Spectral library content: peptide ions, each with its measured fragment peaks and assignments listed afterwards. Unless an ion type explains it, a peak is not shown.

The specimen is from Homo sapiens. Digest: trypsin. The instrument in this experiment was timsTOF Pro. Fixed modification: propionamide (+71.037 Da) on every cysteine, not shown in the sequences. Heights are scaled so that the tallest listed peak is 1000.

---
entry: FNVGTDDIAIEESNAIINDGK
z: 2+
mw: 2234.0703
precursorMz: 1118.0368
mz: [262.121,418.209,433.206,546.284,659.374,749.317,834.397,844.391,845.365,862.387,916.406,931.476,933.435,1046.517,1060.523,1158.528,1189.566,1302.649,1304.597,1356.686,1373.693,1973.971,2235.071]
relInt: [17,19,74,118,75,39,13,24,89,58,66,50,34,43,38,17,147,35,27,14,41,40,1000]
annotation: ["b(2)","b(4)","y(4)","y(5)","y(6)","b(7)","a(8)","b(8)-H2O","b(8)-NH3","b(8)","b(9)-NH3","y(9)","b(9)","b(10)","y(10)","b(11)-NH3","y(11)","y(12)","b(12)","y(13)-NH3","y(13)","y(19)","prec"]
Estimated confidence: 0.99

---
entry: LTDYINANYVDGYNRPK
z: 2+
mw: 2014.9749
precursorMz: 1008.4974
mz: [244.168,330.169,380.145,392.184,400.270,493.229,734.396,762.396,773.390,791.394,849.417,948.494,1111.539,1410.675,1523.771,1686.824,1902.907,2015.979]
relInt: [11,11,12,11,16,46,82,12,11,18,66,41,18,54,11,40,22,1000]
annotation: ["y(2)","b(3)","int(TDY)","int(DYI)","y(3)","b(4)","y(6)","y(13)++","b(7)-H2O","b(7)","y(7)","y(8)","y(9)","y(12)","y(13)","y(14)","y(16)","prec"]
Estimated confidence: 0.99

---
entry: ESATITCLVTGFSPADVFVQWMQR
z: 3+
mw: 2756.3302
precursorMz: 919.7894
mz: [389.186,434.219,484.245,502.254,585.286,603.274,620.294,629.336,748.356,777.353,847.427,872.420,890.444,971.482,989.502,994.495,1072.526,1093.560,1208.580,1209.574,1376.670]
relInt: [150,375,134,103,93,118,340,113,1000,210,572,149,161,182,108,523,109,222,102,150,702]
annotation: ["int(ITC)","y(3)","b(5)-H2O","b(5)","b(6)-H2O","y(4)-NH3","y(4)","int(PADVFV)","y(5)","b(7)","y(6)","b(8)-H2O","b(8)","b(9)-H2O","b(9)","y(7)","b(10)-H2O","y(8)","y(9)","y(9) iso1","y(11)"]
Estimated confidence: 0.99

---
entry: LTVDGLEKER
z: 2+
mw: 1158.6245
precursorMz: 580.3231
mz: [258.147,423.725,429.232,523.780,544.274,561.300,674.386,714.378,731.408,828.430,829.402,846.432,945.501,1046.545]
relInt: [32,63,44,38,33,282,150,54,907,138,46,947,1000,337]
annotation: ["int(EK)","y(7)++","b(4)","y(9)++","y(4)-NH3","y(4)","y(5)","y(6)-NH3","y(6)","y(7)-H2O","y(7)-NH3","y(7)","y(8)","y(9)"]
Estimated confidence: 0.99